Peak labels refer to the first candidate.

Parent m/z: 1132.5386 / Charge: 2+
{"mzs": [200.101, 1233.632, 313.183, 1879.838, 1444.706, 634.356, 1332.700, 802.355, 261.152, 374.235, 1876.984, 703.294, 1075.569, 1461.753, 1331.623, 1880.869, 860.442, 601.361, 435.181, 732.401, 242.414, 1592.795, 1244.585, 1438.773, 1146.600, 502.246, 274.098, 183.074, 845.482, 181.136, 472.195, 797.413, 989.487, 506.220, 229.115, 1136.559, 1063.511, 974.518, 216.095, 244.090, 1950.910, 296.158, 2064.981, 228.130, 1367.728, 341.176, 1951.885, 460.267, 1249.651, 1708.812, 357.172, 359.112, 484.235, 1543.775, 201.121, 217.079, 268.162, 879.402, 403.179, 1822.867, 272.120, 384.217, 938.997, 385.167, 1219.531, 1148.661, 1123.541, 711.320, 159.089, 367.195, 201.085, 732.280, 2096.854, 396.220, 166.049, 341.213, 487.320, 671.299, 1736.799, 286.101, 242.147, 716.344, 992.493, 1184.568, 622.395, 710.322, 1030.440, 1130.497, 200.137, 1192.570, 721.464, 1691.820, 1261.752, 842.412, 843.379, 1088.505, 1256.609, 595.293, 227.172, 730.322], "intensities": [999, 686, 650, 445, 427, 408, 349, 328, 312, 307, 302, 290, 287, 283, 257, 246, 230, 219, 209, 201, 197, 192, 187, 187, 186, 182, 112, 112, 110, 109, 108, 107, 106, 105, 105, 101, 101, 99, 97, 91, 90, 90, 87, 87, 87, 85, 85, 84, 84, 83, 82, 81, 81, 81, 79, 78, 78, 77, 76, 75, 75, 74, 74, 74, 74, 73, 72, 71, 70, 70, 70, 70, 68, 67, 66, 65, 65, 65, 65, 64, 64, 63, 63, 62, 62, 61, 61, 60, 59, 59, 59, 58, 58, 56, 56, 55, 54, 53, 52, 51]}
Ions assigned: y2 (261.152), y3 (374.235), y4 (487.320), y5 (601.361), y6 (732.401), y7 (845.482), y8 (974.518), y9 (1075.569), y10 (1146.600), y11 (1233.632), y12 (1332.700), y13 (1461.753), y14 (1592.795), y16 (1822.867), y17 (1879.838), y18 (1950.910), b2 (200.101), b3 (313.183), b4 (384.217), b7 (671.299), b10 (1030.440), y13-17 (1444.706), b2-17 (183.074), b3-17 (296.158), b4-17 (367.195), prec-17(2+) (1123.541), internal-NI-28 (200.137), internal-EV-28 (201.121), internal-IL (227.172), internal-NI (228.130), internal-EV (229.115), internal-QL (242.147), internal-AGD (244.090), internal-NIL (341.213), internal-LAGD (357.172)
Shortlist:
  AQLAGDDMEVSATELMNILNK as its M+1 isotope - 90%
Bond coverage: 17 of 20 | Taxon: Homo sapiens | Precursor neutral mass: 2263.063 Da (M+1 peak) | Residues whose order the peaks leave open: A1-Q2, N20-K21

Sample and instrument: The origin of the sample is Homo sapiens. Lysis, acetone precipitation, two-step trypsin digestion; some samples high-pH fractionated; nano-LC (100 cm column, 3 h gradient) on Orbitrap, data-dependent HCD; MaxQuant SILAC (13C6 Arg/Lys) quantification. Sample details: strain: HCA2-hTert; material: primary fibroblasts; genotype: wild type; treatment: heavy SILAC labeling (13C6 Arg, 13C6 Lys); time: 4 days of labeling; medium: SILAC MEM with 15% dialyzed FBS; setting: confluent quiescent culture; fraction: 5. Spectra were acquired by HCD fragmentation.